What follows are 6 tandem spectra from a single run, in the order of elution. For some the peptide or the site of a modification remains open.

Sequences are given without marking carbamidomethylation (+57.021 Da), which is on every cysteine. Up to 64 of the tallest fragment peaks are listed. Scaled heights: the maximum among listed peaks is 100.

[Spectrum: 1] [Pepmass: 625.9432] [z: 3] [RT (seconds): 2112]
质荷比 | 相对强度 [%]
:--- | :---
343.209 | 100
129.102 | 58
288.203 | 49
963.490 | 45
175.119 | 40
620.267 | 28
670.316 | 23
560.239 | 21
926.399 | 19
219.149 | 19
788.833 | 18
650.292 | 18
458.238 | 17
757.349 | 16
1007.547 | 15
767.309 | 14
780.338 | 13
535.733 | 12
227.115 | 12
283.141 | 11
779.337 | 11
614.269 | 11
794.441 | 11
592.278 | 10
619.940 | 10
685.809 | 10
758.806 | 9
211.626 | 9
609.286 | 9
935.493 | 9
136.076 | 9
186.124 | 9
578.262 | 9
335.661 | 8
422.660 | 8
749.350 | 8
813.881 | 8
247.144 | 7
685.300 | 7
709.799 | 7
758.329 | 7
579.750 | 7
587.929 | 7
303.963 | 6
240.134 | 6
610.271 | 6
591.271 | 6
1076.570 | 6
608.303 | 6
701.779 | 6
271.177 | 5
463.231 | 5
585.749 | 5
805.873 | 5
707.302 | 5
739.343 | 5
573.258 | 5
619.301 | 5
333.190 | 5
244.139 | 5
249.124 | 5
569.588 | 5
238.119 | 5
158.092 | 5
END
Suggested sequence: NGKYDLDFKSPDDPAR with a calcium ion in place of two protons (+37.947 Da); the site is not settled - 0.90
Annotated peaks: 343.209 -> y3; 175.119 -> y1; 620.267 -> precursor-NH3(3+); 670.316 -> y6; 560.239 -> b9(2+); 788.833 -> y13(2+); 458.238 -> y4; 757.349 -> y7; 767.309 -> b13(2+); 283.141 -> b3-NH3; 619.940 -> precursor-H2O(3+); 758.806 -> b13-NH3(2+); 136.076 -> immonium Y; 186.124 -> internal GK; 578.262 -> b5; 335.661 -> y6(2+); 422.660 -> b7(2+); 709.799 -> b12(2+); 587.929 -> y15(3+); 463.231 -> b4; 707.302 -> y12(2+); 739.343 -> y7-H2O; 573.258 -> y5; 158.092 -> y1-NH3

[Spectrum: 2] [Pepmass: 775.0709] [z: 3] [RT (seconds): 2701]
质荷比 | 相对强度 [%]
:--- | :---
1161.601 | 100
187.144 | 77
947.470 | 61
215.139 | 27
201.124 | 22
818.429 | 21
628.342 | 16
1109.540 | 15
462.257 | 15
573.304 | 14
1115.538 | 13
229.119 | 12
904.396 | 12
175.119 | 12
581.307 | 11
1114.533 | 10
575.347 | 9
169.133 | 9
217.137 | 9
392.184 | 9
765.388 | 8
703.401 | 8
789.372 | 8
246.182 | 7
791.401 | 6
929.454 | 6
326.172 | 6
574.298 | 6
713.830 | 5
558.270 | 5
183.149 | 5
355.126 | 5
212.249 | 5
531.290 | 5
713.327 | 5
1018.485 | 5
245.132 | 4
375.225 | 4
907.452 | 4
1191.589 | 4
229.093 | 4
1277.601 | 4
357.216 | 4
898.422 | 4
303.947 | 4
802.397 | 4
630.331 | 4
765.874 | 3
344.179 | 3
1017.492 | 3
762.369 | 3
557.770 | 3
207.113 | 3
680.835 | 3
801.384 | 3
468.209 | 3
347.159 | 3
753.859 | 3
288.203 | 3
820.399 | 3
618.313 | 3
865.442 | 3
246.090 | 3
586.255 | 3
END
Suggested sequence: no peptide assigned

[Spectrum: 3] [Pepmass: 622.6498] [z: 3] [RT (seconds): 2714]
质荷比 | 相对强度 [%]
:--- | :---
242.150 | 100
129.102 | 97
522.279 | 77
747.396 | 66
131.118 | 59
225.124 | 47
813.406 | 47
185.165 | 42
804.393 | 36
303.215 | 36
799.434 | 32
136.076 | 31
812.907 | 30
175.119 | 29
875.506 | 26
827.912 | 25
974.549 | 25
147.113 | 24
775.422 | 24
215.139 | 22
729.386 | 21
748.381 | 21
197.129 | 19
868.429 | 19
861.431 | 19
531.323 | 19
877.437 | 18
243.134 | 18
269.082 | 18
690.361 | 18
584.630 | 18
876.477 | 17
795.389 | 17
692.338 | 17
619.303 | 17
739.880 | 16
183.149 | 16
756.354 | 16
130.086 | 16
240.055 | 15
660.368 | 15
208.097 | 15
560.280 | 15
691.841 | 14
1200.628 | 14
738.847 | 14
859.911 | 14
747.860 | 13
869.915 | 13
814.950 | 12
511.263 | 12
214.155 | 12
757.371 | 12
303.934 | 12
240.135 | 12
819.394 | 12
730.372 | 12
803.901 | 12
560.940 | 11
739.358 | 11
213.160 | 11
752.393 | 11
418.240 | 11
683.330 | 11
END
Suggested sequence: IQLELNQVKSEIDRK and an iron(III) ion in place of three protons (+52.911 Da), position not fixed by the fragments - 0.90
Annotated peaks: 242.150 -> b2; 129.102 -> y1-H2O; 747.396 -> y6; 225.124 -> b2-NH3; 813.406 -> y13(2+) iso1; 804.393 -> y13-NH3(2+); 303.215 -> y2; 812.907 -> y13(2+); 875.506 -> y7; 974.549 -> y8; 147.113 -> y1; 729.386 -> y6-H2O; 868.429 -> y14-NH3(2+); 531.323 -> y4; 756.354 -> y12(2+); 130.086 -> y1-NH3; 660.368 -> y5; 560.280 -> b9(2+); 214.155 -> a2; 730.372 -> y6-NH3; 803.901 -> y13-H2O(2+); 418.240 -> y3

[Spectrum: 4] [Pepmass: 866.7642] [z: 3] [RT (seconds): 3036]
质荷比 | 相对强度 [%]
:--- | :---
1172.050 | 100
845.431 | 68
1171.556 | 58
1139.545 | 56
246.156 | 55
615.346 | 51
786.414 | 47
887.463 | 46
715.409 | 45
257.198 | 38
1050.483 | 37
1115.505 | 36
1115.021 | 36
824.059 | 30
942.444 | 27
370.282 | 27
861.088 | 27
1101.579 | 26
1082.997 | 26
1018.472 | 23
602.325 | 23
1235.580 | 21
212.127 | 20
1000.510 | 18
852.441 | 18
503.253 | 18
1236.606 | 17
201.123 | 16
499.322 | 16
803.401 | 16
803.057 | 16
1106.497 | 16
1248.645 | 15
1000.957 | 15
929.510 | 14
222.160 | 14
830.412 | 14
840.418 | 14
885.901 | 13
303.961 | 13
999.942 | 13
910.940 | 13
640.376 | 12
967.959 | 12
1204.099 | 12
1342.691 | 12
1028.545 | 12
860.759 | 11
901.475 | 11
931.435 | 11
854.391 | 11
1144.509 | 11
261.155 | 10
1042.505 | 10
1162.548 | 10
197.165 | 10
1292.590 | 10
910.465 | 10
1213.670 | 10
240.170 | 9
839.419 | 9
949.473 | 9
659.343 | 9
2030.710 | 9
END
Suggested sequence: KKLETDISQIQGEM[Oxidation]EDIVQEAR with a sodium ion in place of a proton (+21.982 Da); the site is not settled - 0.90
Annotated peaks: 1172.050 -> y20(2+) iso1; 845.431 -> precursor-CH4SO(3+); 1171.556 -> y20(2+); 1139.545 -> y20-CH4SO(2+); 246.156 -> y2; 715.409 -> y6; 257.198 -> b2; 1050.483 -> y18(2+); 1115.021 -> y19(2+); 824.059 -> y21(3+); 942.444 -> b16(2+); 370.282 -> b3; 861.088 -> precursor-NH3(3+); 1082.997 -> y19-CH4SO(2+); 602.325 -> y5; 1235.580 -> y10; 503.253 -> y4; 499.322 -> b4; 1106.497 -> y9; 999.942 -> y17(2+); 967.959 -> y17-CH4SO(2+); 860.759 -> precursor-H2O(3+); 931.435 -> y16(2+); 1162.548 -> y20-H2O(2+); 1292.590 -> y11; 240.170 -> b2-NH3

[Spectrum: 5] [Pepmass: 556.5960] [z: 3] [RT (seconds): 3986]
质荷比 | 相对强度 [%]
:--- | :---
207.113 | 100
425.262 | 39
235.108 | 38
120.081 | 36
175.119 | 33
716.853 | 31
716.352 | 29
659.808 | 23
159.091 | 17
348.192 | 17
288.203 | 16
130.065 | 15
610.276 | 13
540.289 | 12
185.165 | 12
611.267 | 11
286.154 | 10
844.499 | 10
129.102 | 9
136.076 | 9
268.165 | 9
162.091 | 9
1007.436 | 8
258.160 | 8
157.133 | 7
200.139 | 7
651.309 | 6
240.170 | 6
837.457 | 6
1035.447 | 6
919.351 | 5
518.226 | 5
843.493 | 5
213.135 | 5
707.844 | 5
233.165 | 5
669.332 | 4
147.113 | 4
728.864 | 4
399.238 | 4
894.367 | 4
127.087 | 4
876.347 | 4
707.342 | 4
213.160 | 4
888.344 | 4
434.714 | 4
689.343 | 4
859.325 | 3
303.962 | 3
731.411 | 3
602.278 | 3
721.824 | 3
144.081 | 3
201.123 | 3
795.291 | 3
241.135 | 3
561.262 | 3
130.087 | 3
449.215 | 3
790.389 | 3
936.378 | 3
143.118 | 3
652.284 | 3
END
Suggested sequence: SFLVWVNEEDHLR and an aluminium ion in place of three protons (+23.958 Da), position not fixed by the fragments - 0.90
Annotated peaks: 207.113 -> a2; 425.262 -> y3; 235.108 -> b2; 120.081 -> immonium F; 175.119 -> y1; 159.091 -> immonium W; 348.192 -> b3; 288.203 -> y2; 540.289 -> y4; 185.165 -> internal LV-CO; 611.267 -> y9(2+); 286.154 -> internal VW; 258.160 -> internal VW-CO; 1035.447 -> y8; 919.351 -> y7-NH3; 518.226 -> y8(2+); 213.135 -> y3(2+); 669.332 -> y5; 399.238 -> internal LVW; 213.160 -> internal LV; 936.378 -> y7; 652.284 -> y10-NH3(2+)

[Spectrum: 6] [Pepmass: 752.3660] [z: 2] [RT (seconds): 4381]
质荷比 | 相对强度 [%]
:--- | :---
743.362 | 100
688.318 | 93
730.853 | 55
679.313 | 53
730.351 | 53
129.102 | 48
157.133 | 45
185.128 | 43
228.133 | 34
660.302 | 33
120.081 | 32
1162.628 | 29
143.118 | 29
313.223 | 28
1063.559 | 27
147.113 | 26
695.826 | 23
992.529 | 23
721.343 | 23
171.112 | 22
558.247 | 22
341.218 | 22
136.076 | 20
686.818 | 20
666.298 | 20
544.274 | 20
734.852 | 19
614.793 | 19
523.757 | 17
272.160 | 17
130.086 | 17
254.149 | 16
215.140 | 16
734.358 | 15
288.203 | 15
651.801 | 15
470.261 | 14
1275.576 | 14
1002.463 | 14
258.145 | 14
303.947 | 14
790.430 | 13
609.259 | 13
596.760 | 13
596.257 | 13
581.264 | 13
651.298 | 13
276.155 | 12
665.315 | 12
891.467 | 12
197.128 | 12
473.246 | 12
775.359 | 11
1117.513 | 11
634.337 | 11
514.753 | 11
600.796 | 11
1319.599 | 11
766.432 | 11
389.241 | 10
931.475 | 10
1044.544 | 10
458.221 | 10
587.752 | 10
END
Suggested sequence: no reliable match

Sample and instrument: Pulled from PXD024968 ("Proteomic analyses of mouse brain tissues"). Organism of origin: Mus musculus. The study examines brain proteome changes in a creatine transporter (Slc6a8) knockout mouse model of creatine transporter deficiency and the effect of intranasal dodecyl creatine ester treatment. Label-free proteomics was done on cortex, hippocampus, cerebellum, brain stem and muscle from wild-type, vehicle-treated knockout and treated knockout mice (8 per group). This run set holds vehicle-treated knockout and wild-type mice. Protein digestion was performed with trypsin. MS instrument: Q Exactive HF | fragmentation: HCD.